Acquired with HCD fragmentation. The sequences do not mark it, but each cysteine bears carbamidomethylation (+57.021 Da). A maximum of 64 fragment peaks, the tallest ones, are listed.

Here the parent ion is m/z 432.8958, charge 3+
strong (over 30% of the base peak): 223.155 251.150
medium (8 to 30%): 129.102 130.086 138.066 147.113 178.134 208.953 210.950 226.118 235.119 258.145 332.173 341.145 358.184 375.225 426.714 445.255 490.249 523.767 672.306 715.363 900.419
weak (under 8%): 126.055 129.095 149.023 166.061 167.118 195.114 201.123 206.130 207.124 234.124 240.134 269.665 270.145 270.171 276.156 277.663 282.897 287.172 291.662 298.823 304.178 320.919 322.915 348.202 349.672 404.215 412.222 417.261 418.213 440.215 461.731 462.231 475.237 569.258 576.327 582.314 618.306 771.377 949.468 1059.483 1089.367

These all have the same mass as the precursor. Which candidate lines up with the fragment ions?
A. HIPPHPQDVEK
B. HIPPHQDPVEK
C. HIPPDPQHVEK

Option A, HIPPHPQDVEK. Series b and y, matched ions: 18 for A, 15 for B and 11 for C.

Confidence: firm, 99%
Ions assigned:
- y1, 147.113
- y2, 276.156
- y3, 375.225
- y4, 490.249
- y5, 618.306
- y6, 715.363
- y6++, 358.184
- y7++, 426.714
- y8, 949.468
- y8++, 475.237
- y9++, 523.767
- b2, 251.150
- b3, 348.202
- b4, 445.255
- b5, 582.314
- b5++, 291.662
- b7++, 404.215
- b8++, 461.731
- y1-H2O, 129.102
- y1-NH3, 130.086
- y2-H2O, 258.145
- y6-NH3++, 349.672
- a2, 223.155
- a4, 417.261
- internal PP-CO, 167.118
- internal PP, 195.114
- internal PH-CO, 207.124
- internal PQ, 226.118
- internal PH, 235.119
- internal PPH, 332.173
- internal PQD, 341.145
- internal PQDV, 440.215
- internal PQDVE, 569.258
- internal PPHPQD, 672.306